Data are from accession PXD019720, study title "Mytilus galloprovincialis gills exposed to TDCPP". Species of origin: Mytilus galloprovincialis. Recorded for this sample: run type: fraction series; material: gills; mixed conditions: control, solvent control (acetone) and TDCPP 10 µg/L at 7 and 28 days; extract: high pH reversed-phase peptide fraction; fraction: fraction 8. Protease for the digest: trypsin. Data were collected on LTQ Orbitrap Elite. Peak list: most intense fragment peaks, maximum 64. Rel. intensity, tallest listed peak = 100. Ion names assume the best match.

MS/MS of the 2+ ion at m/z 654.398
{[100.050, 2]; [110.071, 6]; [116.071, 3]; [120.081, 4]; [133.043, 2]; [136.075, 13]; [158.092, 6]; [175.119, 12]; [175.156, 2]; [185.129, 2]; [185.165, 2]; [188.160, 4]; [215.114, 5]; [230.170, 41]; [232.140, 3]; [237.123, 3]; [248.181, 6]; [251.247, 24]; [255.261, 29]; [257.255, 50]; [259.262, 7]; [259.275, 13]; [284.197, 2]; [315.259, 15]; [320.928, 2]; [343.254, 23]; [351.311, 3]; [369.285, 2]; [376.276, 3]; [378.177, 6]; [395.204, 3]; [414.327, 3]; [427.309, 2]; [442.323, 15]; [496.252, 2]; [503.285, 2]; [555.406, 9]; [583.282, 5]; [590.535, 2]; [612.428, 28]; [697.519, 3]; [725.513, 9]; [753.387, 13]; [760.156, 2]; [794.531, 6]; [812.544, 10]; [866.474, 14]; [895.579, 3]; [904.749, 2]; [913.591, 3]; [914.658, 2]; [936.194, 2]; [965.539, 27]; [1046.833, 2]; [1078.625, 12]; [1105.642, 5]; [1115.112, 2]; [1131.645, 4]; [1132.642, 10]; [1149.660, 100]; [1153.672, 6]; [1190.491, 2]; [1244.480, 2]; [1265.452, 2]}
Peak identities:
y1: 175.119
y2: 232.140
y3: 395.204
y4: 496.252
y5: 583.282
y7: 753.387
y8: 866.474
y9: 965.539
b1: 343.254
b2: 442.323
b3: 555.406
b4: 612.428
b5: 725.513
b6: 812.544
b7: 913.591
y1-NH3: 158.092
y2-NH3: 215.114
y3-NH3: 378.177
b6-H2O: 794.531
b7-H2O: 895.579
a1: 315.259
a2: 414.327
a5: 697.519
int. LGI: 284.197
imm. Y: 136.075
intact tag: 230.170
Top hit: (tmt)-LVLGISTYGR
Reliability: fairly high, 85%
Other contenders: (tmt)-IVLGISTYGR [very low, 15%]
The I/L forms fit the peaks equally well.
Modifications: a TMT 6/10/11-plex tag on the N-terminus
Formula: C57[13C]4H103N14[15N]O16
Matched intensity: 46%
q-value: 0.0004